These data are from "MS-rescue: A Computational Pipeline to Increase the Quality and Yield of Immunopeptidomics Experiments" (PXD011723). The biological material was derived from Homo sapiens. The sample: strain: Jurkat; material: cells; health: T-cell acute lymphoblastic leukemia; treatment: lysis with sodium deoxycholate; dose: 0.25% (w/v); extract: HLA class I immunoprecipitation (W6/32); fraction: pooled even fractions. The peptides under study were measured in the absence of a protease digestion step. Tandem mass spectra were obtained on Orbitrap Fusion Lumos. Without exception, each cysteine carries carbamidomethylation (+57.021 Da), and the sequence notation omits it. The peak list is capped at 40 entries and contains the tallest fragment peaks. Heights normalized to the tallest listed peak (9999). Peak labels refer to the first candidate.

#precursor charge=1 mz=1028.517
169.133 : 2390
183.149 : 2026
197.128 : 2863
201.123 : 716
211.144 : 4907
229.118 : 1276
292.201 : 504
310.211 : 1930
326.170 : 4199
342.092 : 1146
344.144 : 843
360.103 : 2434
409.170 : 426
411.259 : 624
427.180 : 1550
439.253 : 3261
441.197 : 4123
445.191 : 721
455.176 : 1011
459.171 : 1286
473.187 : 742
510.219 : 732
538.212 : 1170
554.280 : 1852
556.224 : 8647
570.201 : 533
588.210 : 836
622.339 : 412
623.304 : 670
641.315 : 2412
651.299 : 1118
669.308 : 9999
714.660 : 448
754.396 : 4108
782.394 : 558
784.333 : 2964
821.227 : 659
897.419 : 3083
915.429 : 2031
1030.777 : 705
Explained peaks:
915.429 y8
211.144 b2
310.211 b3
439.253 b4
554.280 b5
669.308 b6
782.394 b7
897.419 b8
229.118 y2-H2O
651.299 b6-H2O
183.149 a2
411.259 a4
641.315 a6
754.396 a7
326.170 int(PVE)
342.092 int(EDD-H2O)
344.144 int(VED)
360.103 int(EDD)
441.197 int(PVED)
459.171 int(VEDD)
473.187 int(EDDI)
556.224 int(PVEDD)
Assignment: LPVEDDIDL (confidence 99%)
Modifications: none; Chemical formula: C45H73N9O18; Theoretical neutral mass: 1027.5074 Da; Bonds covered: 8 of 8; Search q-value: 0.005; Taxon: Homo sapiens; Neutral mass: 1027.510 Da; Residues whose order the peaks leave open: none